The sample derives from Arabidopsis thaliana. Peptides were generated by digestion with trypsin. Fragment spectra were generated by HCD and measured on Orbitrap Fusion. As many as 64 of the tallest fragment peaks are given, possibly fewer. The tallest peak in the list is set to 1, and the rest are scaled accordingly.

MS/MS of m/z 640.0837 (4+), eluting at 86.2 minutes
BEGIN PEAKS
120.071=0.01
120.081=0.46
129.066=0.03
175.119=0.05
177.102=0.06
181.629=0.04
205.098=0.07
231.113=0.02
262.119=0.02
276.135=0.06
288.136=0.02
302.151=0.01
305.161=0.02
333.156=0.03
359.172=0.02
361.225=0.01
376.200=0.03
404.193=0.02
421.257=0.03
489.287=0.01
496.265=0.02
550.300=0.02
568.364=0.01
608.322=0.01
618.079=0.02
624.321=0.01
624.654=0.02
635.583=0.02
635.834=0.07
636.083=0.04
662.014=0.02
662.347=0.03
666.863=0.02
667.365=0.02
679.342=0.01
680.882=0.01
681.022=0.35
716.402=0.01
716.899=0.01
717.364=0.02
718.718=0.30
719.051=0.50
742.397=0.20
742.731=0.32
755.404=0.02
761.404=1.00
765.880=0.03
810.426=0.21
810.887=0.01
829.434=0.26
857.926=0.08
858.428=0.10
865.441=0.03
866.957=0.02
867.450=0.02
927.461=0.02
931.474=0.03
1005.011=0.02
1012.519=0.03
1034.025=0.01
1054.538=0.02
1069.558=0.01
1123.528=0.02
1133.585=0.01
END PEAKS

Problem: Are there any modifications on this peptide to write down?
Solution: No modifications to list.

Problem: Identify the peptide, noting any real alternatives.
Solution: AGFGALGIRPSPPGREESVEEFVR
P(correct): 0.99
Competing matches: -

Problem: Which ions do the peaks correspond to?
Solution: y1 = 175.119 | y3 = 421.257 | y4 = 550.300 | y5 = 679.342 | y7 = 865.441 | y9 = 1123.528 | y12++ = 717.364 | y13++ = 765.880 | y15++ = 857.926 | y16+++ = 624.321 | y17+++ = 662.014 | y18+++ = 681.022 | y19+++ = 718.718 | y20+++ = 742.397 | y21+++ = 761.404 | y22+++ = 810.426 | y23+++ = 829.434 | b2 = 129.066 | b3 = 276.135 | b4 = 333.156 | b5 = 404.193 | y16-NH3++ = 927.461 | y18-NH3++ = 1012.519 | b19-NH3++ = 931.474 | a4 = 305.161 | a5 = 376.200 | prec-H2O++++ = 635.583 | prec-NH3++++ = 635.834 | int(GF-CO) = 177.102 | int(GF) = 205.098 | int(GFG) = 262.119 | imm. F = 120.081 | y16+++ iso1 = 624.654 | prec-NH3++++ iso1 = 636.083 | y17+++ iso1 = 662.347 | y19+++ iso1 = 719.051 | y20+++ iso1 = 742.731 | y15++ iso1 = 858.428

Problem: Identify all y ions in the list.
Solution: y1, y3, y4, y5, y7, y9, y12, y13, y15, y16, y17, y18, y19, y20, y21, y22 and y23.

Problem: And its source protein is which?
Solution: Protoporphyrinogen oxidase 1, chloroplastic (PPOX1, P55826), residues 176 to 199; it is shared, with other genes numbering 1.